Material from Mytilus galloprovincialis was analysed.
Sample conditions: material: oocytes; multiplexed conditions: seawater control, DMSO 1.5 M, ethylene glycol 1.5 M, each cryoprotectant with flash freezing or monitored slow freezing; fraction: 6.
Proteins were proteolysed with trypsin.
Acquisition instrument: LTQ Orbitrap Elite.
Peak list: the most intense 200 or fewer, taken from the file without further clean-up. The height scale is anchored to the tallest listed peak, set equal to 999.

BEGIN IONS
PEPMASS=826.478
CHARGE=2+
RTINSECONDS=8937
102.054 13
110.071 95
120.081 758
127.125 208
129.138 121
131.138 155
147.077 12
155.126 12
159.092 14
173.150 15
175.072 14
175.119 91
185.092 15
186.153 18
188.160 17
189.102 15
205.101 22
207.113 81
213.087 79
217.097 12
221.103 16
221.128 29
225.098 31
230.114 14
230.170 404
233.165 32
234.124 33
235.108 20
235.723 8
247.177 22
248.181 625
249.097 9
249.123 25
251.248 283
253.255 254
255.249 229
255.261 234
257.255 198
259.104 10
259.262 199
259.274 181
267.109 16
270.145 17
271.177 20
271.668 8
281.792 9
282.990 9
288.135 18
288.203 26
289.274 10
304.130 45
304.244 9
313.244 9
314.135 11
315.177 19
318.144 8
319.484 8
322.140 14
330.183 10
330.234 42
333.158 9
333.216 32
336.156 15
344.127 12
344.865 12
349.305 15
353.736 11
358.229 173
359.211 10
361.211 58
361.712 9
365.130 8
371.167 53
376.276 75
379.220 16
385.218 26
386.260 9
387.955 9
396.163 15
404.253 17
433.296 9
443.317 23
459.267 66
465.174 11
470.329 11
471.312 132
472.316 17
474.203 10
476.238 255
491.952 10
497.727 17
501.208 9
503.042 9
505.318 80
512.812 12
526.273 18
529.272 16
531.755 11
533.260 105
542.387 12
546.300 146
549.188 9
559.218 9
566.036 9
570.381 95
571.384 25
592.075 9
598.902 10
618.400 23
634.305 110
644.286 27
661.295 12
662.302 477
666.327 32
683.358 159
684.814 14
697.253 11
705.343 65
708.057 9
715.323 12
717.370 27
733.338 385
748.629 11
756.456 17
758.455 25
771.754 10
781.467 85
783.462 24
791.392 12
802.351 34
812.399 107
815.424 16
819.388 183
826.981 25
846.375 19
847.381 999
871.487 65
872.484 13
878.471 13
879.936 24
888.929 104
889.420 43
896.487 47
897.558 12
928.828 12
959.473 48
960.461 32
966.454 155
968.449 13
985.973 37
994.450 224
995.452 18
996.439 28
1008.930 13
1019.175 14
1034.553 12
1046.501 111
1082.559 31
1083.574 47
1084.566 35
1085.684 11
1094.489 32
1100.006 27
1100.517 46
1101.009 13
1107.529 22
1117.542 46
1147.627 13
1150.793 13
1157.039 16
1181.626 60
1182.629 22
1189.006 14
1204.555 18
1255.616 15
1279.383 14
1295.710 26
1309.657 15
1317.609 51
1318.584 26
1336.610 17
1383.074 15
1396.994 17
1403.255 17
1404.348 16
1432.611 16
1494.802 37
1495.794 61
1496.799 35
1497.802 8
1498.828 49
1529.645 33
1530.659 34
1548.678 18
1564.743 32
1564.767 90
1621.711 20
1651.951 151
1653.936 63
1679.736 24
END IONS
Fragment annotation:
m/z 376.28: y1
m/z 505.32: y2
m/z 618.40: y3
m/z 781.47: y4
m/z 896.49: y5
m/z 1082.56: y6
m/z 1181.63: y7
m/z 358.23: b1
m/z 471.31: b2
m/z 570.38: b3
m/z 756.46: b4
m/z 871.49: b5
m/z 1034.55: b6
m/z 1147.63: b7
m/z 878.47: y5-H2O
m/z 330.23: a1
m/z 443.32: a2
m/z 542.39: a3
m/z 1651.95: precursor
m/z 102.05: immonium E
m/z 159.09: immonium W
m/z 230.17: tag ion
m/z 127.13: tag reporter
m/z 129.14: tag reporter
m/z 131.14: tag reporter
m/z 472.32: b2+i
m/z 571.38: b3+i
m/z 872.48: b5+i
m/z 1182.63: y7+i
Suggested sequence: [+229.1629]-QIVWDYIEK[+229.1629], probability 90%
Modifications: a TMT 6/10/11-plex tag on the N-terminus and a TMT 6/10/11-plex tag on K9
Calculated monoisotopic mass: 1650.9387 Da
Matched intensity: 18%
Order not fixed by the main ion series: none